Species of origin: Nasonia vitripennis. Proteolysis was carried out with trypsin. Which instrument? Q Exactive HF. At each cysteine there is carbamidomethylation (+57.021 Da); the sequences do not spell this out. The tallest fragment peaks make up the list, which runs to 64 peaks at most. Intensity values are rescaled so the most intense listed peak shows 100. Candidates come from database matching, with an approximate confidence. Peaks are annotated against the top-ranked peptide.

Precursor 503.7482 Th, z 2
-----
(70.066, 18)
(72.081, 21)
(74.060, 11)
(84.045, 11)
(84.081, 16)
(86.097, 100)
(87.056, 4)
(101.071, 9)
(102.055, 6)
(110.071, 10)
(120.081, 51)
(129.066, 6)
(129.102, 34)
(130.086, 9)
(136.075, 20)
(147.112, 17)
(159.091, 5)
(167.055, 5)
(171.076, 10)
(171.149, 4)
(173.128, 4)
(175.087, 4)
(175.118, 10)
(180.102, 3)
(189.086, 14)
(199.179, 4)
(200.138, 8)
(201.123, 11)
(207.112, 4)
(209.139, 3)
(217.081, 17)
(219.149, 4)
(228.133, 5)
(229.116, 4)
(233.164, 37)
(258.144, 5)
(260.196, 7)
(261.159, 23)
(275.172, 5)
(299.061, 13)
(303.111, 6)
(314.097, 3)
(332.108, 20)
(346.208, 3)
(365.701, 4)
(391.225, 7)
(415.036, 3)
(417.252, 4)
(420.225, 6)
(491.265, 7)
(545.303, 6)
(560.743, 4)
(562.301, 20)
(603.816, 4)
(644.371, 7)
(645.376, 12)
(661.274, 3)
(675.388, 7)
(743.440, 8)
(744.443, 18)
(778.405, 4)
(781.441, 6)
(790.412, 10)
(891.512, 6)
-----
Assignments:
mz,ion
74.060,a1
84.081,imm. K-NH3
86.097,imm. L/I
129.102,y1-H2O
130.086,y1-NH3
147.112,y1
189.086,a2
217.081,b2
260.196,y2
303.111,AAC internal
314.097,b3-H2O
332.108,b3
420.225,y3
491.265,y4
562.301,y5
675.388,y6
790.412,y7
Peptide matches: {"TDDIAACLK": "very strong"}
PTMs: only the fixed ones; Formula: C41H71N11O16S; Theoretical neutral mass: 1005.4801 Da; Share of listed intensity explained: 42%; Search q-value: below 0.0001; Species: Nasonia vitripennis; Measured neutral mass: 1005.482 Da; Order taken from the database: T1-D2
Likely co-fragmented peptide: IFVVQAAQK (2+, m/z 502.30): b2 261.159, y2 275.172, y3 346.208, y5 545.303, y6 644.371, y7 743.440